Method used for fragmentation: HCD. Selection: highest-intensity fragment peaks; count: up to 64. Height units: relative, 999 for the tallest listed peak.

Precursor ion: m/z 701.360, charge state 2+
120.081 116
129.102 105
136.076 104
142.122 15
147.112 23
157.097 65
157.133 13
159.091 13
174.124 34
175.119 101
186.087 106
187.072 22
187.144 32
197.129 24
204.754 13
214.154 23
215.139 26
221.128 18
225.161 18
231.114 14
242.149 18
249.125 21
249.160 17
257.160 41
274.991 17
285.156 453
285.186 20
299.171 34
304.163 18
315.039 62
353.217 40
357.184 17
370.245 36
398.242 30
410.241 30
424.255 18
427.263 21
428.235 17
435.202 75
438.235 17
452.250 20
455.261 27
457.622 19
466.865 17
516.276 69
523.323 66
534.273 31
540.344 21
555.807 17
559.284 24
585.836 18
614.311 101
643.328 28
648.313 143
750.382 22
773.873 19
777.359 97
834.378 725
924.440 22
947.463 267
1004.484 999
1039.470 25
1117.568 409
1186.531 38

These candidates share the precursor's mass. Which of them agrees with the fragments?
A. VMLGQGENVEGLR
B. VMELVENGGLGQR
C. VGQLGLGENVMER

VGQLGLGENVMER, choice C.

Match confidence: secure
Marked peaks: 175.119 [y1], 304.163 [y2], 435.202 [y3], 534.273 [y4], 648.313 [y5], 777.359 [y6], 834.378 [y7], 947.463 [y8], 1004.484 [y9], 1117.568 [y10], 559.284 [y10(2+)], 157.097 [b2], 285.156 [b3], 398.242 [b4], 455.261 [b5], 614.311 [y11-H2O(2+)], 438.235 [b5-NH3], 129.102 [a2], 257.160 [a3], 370.245 [a4], 427.263 [a5], 186.087 [internal-GQ], 187.072 [internal-GE], 214.154 [internal-QL-CO], 242.149 [internal-QL], 299.171 [internal-GQL]